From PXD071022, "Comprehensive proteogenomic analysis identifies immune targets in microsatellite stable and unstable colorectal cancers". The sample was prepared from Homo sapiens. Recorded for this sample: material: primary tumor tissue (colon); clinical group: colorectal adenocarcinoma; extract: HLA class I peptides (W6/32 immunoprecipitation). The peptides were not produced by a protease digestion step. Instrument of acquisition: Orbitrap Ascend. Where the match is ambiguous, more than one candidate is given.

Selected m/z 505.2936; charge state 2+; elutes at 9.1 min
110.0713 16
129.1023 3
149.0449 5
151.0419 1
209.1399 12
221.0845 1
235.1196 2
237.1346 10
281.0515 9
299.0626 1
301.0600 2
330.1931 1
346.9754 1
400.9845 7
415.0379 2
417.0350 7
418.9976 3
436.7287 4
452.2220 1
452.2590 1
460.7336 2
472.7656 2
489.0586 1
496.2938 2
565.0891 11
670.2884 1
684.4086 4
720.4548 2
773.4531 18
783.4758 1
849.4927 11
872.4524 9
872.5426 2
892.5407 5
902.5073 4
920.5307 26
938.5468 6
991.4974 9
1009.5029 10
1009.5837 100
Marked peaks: 773.4531 y7, 237.1346 b2, 720.4548 b6, 849.4927 b7, 920.5307 b8, 452.2590 b8-NH3++, 209.1399 a2, 892.5407 a8, 496.2938 prec-H2O++, 1009.5837 prec, 110.0713 immonium H
Peptide call: HVKKVQEAA
Confidence in the match: probable
Modified residues: none
Calculated monoisotopic mass: 1008.5716 Da
Bonds covered: 4 of 8
Protein: SWI/SNF complex subunit SMARCC1 (SMARCC1, Q92922)
Species: Homo sapiens
Precursor neutral mass: 1008.573 Da
Order not shown by the fragments: H1-V2, K3-Q6